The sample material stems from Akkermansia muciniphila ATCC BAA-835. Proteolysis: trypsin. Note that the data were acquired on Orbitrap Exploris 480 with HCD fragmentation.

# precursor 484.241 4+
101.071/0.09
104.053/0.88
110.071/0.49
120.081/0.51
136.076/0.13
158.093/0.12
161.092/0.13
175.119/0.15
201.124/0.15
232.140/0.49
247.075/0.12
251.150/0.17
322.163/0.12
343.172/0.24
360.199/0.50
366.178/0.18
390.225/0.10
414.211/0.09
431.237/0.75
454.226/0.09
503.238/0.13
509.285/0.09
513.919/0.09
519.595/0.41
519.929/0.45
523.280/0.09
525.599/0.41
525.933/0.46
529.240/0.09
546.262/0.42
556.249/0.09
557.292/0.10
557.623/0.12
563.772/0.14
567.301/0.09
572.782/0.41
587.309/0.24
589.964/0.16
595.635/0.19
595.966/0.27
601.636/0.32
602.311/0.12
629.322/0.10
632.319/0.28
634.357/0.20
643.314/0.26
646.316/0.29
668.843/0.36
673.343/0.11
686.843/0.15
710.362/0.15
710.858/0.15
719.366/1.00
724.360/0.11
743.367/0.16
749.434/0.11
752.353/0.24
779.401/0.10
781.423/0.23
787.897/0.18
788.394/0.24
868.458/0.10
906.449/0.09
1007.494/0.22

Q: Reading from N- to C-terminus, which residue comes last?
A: It is arginine (R).

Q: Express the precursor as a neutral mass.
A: The expression (m/z − 1.00728) × 4 evaluates to 1932.935 Da.

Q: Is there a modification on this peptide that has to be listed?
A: No modifications to list.

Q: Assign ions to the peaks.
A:
719.366  y(12) 2+
104.053  Imm-M
431.237  y(4)
120.081  Imm-F
360.199  y(3)
232.140  y(2)
110.071  Imm-H
525.933  y(13) 3+ M+1
546.262  y(5)
572.782  b(9) 2+
525.599  y(13) 3+
668.843  y(11) 2+
601.636  y(15) 3+
646.316  b(10) 2+
643.314  y(6)
788.394  y(13) 2+ M+1
752.353  b(12) 2+
587.309  y(10) 2+
343.172  y(3)-NH3
366.178  internal DLH
787.897  y(13) 2+
251.150  internal LH
710.858  y(12)-NH3 2+
175.119  y(1)
710.362  y(12)-H2O 2+
563.772  b(9)-H2O 2+
136.076  Imm-Y
158.093  y(1)-NH3
322.163  y(6) 2+
247.075  b(2)
101.071  Imm-Q
529.240  y(5)-NH3
414.211  y(4)-NH3

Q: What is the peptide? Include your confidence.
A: MDLHTYLRNFPDAQGR
Conf.: 99%
Alternative assignments: n/a